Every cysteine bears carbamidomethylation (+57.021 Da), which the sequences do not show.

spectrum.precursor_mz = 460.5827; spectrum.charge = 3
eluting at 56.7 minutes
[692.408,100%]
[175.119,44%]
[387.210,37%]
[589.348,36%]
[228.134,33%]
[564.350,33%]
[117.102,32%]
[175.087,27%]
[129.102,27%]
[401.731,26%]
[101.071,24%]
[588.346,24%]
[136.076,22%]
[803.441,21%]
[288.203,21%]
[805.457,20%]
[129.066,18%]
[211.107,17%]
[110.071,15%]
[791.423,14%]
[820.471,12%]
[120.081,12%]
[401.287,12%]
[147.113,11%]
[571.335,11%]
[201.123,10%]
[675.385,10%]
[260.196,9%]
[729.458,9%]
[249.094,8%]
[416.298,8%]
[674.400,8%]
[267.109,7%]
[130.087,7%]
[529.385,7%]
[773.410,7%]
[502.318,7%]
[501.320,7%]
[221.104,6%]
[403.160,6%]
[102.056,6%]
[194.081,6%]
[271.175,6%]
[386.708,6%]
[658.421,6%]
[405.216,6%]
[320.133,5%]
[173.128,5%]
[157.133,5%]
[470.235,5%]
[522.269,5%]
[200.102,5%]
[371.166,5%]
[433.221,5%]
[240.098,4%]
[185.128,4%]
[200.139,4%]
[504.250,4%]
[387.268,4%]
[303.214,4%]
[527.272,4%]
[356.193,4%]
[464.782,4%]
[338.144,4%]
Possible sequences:
- AGVVTM(+15.99)PEYLRK, probability 99%
Formula: C61H102N16O18S | Calculated mass: 1378.7279 Da | Precursor mass error: -1.2 ppm | Intensity explained: 21% | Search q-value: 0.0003 | Measured neutral mass: 1378.726 Da | Residues whose order the peaks leave open: A1-G2, T5-M6, P7-Y9
Annotated peaks: [(147.113, "y1 +K"), (303.214, "y2 +R"), (416.298, "y3 +L"), (805.457, "y6 +PEY"), (527.272, "y8^2+ +TM(+15.99)"), (129.066, "b2 +AG"), (228.134, "b3 +V"), (129.102, "y1-H2O"), (130.087, "y1-NH3"), (101.071, "a2"), (200.139, "a3"), (102.056, "imm(E)"), (136.076, "imm(Y)")]
Further peaks fit a co-eluting peptide: VQQYIIR (2+, m/z 460.27): y1 175.119, y2 288.203, b3 356.193, y3 401.287, y4 564.350, y5 692.408, y6 820.471

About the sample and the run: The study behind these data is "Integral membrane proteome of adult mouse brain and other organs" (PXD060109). The material is from Mus musculus. The sample: genotype: wild type; material: intestine; extract: integral membrane fraction (carbonate-extracted); time: adult. The peptides result from digestion with trypsin.